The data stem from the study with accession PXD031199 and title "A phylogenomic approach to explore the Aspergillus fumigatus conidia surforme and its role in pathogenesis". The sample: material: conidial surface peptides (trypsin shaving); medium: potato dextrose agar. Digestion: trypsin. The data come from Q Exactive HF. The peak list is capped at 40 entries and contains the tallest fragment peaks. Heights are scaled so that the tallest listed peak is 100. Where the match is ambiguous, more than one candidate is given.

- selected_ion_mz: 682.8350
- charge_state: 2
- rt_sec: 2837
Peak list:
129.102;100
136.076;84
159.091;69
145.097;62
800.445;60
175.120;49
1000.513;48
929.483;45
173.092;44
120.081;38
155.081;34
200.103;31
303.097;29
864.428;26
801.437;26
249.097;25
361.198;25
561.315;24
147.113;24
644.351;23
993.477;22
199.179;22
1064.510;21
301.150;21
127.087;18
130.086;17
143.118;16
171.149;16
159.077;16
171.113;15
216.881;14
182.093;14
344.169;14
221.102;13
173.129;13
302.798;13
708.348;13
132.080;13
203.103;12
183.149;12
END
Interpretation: TAQAEGVM(+15.99)SLWR, 99%
Calculated mass: 1363.6554 Da
Backbone bonds with an ion: 8 of 11
Measured neutral mass: 1363.655 Da
Labelled peaks: a2 145.097, b2-H2O 155.081, W immonium 159.091, b2 173.092, y1 175.120, b3 301.150, y2-NH3 344.169, y2 361.198, y4 561.315, y5-CH4SO 644.351, y5 708.348, y7-CH4SO 800.445, y7 864.428, y8-CH4SO 929.483, y8 993.477, y9-CH4SO 1000.513, y9 1064.510